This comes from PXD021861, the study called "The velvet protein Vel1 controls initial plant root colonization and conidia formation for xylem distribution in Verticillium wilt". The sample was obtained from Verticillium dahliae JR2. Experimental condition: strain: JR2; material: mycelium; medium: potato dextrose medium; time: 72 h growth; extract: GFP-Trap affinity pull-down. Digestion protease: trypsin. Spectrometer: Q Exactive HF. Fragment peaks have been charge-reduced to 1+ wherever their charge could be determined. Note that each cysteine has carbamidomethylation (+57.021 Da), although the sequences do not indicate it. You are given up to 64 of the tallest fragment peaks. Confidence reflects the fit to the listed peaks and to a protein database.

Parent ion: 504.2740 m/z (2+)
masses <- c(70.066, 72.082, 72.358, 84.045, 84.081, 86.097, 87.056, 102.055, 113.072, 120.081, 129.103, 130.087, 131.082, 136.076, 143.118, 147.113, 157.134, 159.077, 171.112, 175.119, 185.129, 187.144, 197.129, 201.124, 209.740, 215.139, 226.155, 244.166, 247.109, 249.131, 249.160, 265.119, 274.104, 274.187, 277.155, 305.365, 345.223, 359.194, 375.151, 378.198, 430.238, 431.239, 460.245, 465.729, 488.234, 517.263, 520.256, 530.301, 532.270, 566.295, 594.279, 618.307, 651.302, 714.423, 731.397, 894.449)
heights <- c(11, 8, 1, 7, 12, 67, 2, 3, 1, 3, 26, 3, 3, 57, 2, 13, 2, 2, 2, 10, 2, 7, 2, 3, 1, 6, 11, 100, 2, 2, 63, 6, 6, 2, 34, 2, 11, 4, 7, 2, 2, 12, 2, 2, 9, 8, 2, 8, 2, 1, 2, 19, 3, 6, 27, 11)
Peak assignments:
147.113	y(1)
244.166	y(2)
359.194	y(3)
517.263	y(5)
618.307	y(6)
731.397	y(7)
894.449	y(8)
277.155	b(2)
129.103	y(1)-H2O
130.087	y(1)-NH3
226.155	y(2)-H2O
249.160	a(2)
131.082	int. SA-CO
159.077	int. SA
187.144	int. LT-CO
197.129	int. LT-H2O
215.139	int. LT
274.104	int. SAD
375.151	int. TSAD
70.066	Imm-P
84.081	Imm-K-NH3
86.097	Imm-L/I
136.076	Imm-Y
Putative peptide: IYLTSADPK 0.99
Monoisotopic mass: 1006.5335 Da
Mass error: -0.1 ppm
Matched intensity: 80%
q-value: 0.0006
Source protein: Glucose-methanol-choline oxidoreductase N-terminal domain-containing protein (BJF96_g7313, A0A2J8FBV7)
Protein's organism: Verticillium dahliae
Observed mass: 1006.533 Da
Order taken from the database: S5-A6